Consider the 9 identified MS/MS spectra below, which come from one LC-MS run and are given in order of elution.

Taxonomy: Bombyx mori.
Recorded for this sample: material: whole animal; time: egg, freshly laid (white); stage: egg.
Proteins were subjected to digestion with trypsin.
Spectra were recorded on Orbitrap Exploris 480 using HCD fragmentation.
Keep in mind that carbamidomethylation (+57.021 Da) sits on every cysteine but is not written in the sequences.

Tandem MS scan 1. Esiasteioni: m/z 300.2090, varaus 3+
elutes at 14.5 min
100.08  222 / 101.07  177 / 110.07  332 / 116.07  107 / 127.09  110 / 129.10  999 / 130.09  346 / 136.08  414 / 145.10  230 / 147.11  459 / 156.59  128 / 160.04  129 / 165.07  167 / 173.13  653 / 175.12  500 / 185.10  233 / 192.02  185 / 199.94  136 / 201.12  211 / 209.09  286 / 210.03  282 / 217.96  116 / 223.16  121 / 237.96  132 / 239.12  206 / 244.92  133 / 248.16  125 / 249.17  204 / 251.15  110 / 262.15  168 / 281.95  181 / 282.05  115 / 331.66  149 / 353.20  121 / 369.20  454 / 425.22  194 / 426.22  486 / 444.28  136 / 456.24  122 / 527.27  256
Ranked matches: {"KVVKPVTK": 0.90}
Peak annotations: 129.10 y1-H2O, 147.11 y1, 130.09 y1-NH3, 444.28 y4, 248.16 y2, 116.07 y2-NH3++

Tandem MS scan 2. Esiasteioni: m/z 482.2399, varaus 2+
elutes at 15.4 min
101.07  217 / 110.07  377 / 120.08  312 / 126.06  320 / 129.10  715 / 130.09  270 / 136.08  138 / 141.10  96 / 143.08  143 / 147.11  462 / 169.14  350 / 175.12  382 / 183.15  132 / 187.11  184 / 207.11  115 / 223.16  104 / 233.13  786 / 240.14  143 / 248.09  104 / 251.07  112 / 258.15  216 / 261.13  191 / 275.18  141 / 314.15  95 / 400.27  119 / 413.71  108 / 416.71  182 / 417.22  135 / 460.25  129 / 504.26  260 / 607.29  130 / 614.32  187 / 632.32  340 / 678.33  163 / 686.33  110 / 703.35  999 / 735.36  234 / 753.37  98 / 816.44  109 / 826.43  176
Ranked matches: {"M[+15.9949]IAQSQNR": 0.99}
Peak annotations: 703.35 y6, 233.13 a2, 175.12 y1, 632.32 y5, 504.26 y4, 101.07 imm. Q, 261.13 b2, 417.22 y3, 686.33 y6-NH3, 816.44 y7, 314.15 b3-H2O

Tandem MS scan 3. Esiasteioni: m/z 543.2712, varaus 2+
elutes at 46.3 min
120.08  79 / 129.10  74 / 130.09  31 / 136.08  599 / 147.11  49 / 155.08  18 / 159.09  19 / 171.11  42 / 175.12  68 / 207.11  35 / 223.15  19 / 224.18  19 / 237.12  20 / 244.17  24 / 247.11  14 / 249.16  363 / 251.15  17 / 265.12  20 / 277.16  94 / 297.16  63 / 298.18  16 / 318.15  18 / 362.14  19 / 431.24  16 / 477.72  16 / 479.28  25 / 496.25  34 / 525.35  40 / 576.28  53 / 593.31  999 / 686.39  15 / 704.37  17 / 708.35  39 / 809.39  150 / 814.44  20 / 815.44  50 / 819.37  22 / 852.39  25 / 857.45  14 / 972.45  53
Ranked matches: {"LYTDPGYTR": 0.95}
Peak annotations: 593.31 y5, 136.08 imm. Y, 249.16 a2, 809.39 y7, 277.16 b2, 175.12 y1, 297.16 y5++, 972.45 y8, 576.28 y5-NH3, 496.25 y4, 265.12 internal YT, 237.12 internal YT-CO, 155.08 internal PG, 318.15 internal PGY, 477.72 y8-H2O++, 247.11 internal YT-H2O

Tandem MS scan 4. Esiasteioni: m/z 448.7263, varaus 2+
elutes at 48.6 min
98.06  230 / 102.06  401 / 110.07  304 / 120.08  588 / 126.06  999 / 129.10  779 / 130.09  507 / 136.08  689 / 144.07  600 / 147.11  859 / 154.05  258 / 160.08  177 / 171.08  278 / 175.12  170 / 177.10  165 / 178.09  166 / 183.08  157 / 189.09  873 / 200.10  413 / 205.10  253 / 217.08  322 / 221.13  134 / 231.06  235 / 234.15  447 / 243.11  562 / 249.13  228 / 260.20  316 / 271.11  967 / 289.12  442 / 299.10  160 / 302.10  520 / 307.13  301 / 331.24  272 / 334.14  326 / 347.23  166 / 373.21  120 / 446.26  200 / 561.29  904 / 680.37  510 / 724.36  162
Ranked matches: {"SEGFEISK": 0.99}
Peak annotations: 189.09 a2, 147.11 y1, 129.10 y1-H2O, 120.08 imm. F, 680.37 y6, 130.09 y1-NH3, 234.15 y2, 102.06 imm. E, 334.14 internal EGF, 217.08 b2, 347.23 y3

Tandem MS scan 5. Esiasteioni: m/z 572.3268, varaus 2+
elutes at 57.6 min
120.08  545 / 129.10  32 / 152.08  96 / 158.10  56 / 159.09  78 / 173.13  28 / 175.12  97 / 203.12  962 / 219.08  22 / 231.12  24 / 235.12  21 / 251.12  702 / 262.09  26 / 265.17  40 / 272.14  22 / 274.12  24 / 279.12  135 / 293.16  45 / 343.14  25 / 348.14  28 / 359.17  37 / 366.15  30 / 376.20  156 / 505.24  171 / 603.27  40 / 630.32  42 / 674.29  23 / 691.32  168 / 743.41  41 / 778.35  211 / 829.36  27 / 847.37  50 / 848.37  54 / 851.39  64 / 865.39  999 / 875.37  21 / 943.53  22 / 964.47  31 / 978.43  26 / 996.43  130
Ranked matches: {"VTSILTEPQR": 0.90}
Peak annotations: 175.12 y1, 630.32 y5, 743.41 y6, 173.13 a2, 943.53 y8

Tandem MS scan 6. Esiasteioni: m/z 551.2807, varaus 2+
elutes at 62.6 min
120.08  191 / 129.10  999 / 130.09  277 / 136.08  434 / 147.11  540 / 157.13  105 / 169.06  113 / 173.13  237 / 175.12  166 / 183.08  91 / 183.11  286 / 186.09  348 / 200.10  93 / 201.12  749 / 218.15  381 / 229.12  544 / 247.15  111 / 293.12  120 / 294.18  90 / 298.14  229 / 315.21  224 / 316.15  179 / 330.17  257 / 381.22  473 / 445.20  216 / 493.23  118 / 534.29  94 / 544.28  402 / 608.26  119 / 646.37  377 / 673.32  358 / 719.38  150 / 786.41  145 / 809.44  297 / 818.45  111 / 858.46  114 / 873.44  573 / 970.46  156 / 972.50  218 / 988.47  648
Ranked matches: {"IDSLEYYAK": 0.99}
Peak annotations: 129.10 y1-H2O, 201.12 a2, 988.47 y8, 873.44 y7, 229.12 b2, 147.11 y1, 381.22 y3, 136.08 imm. Y, 544.28 y4, 218.15 y2, 673.32 y5, 130.09 y1-NH3, 330.17 internal SLE, 298.14 b3-H2O, 445.20 internal DSLE, 316.15 b3, 970.46 y8-H2O, 786.41 y6, 293.12 internal EY, 493.23 internal SLEY

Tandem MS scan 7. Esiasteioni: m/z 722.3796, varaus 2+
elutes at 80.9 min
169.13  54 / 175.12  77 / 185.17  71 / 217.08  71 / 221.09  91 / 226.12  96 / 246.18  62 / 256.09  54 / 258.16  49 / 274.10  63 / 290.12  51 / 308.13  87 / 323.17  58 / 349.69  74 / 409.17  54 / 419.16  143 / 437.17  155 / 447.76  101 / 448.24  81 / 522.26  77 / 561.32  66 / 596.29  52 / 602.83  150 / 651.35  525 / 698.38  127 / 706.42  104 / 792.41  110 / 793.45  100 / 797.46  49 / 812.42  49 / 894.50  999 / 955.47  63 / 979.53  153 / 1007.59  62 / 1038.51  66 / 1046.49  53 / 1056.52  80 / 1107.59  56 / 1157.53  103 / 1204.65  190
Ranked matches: {"YGSEIPVHILCR": 0.99}
Peak annotations: 894.50 y7, 437.17 b4, 419.16 b4-H2O, 698.38 y5, 447.76 y7++, 221.09 b2, 308.13 b3, 175.12 y1, 217.08 internal SE, 561.32 y4, 274.10 internal GSE, 1007.59 y8, 256.09 internal GSE-H2O, 409.17 a4, 290.12 b3-H2O, 797.46 y6

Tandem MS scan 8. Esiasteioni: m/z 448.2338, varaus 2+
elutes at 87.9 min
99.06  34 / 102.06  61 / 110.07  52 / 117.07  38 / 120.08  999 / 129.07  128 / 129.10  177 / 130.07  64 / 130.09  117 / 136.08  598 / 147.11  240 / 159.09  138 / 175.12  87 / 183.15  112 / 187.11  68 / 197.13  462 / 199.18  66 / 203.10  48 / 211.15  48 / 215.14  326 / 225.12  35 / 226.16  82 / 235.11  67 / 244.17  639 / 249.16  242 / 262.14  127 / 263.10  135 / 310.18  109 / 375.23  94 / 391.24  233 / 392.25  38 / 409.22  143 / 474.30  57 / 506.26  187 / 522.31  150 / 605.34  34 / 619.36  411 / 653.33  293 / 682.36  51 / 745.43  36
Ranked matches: {"EIFDFPK": 0.99}
Peak annotations: 120.08 imm. F, 244.17 y2, 215.14 a2, 653.33 y5, 147.11 y1, 391.24 y3, 506.26 y4, 129.10 y1-H2O, 263.10 internal FD, 130.09 y1-NH3, 226.16 y2-H2O, 235.11 internal FD-CO, 102.06 a1, 225.12 b2-H2O

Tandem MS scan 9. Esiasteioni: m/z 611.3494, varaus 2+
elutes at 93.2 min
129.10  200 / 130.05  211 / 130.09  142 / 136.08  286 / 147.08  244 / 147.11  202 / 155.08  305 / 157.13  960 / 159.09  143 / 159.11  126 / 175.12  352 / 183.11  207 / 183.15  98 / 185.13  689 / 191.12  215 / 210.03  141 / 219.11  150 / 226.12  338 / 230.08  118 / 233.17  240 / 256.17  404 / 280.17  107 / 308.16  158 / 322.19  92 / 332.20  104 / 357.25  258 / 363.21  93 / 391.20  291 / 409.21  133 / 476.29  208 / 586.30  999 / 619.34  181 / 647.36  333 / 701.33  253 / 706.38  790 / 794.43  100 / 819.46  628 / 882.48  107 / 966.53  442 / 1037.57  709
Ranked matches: {"AIAFLSTETIR": 0.99}
Peak annotations: 157.13 a2, 706.38 y6, 1037.57 y9, 185.13 b2, 819.46 y7, 966.53 y8, 256.17 b3, 175.12 y1, 191.12 internal AF-CO, 619.34 y5, 219.11 internal AF, 332.20 internal IAF